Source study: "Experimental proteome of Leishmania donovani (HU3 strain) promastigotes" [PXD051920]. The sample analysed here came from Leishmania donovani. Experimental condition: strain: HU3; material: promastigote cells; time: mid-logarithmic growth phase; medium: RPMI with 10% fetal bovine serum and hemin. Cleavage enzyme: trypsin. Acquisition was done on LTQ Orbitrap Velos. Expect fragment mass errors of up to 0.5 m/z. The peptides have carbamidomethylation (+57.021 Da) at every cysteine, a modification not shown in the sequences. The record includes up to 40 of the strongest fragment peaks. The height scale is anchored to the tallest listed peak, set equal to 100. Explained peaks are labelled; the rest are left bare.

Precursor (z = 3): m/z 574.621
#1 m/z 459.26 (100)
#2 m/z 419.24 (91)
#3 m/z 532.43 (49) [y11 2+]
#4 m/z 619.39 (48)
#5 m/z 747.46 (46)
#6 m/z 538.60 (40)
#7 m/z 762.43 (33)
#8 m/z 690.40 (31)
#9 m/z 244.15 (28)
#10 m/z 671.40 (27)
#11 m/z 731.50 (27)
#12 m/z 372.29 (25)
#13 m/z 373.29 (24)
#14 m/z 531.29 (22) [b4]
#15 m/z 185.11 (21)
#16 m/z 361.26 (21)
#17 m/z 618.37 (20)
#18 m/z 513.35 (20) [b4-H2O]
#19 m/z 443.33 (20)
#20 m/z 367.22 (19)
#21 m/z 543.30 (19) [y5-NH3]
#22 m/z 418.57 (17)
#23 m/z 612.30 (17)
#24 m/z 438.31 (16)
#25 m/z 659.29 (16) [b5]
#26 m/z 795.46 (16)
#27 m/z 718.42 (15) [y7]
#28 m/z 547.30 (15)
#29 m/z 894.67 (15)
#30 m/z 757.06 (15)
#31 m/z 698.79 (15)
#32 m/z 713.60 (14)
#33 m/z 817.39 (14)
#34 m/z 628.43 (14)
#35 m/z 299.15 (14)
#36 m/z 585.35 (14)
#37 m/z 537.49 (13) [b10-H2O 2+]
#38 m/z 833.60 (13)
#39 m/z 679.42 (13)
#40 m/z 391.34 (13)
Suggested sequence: MKDRQSSNGSASLQGR
Estimated probability: 70%
Not ruled out: SSDSAVAALSAAMTSPQK [15%]
Different peptides fit this precursor.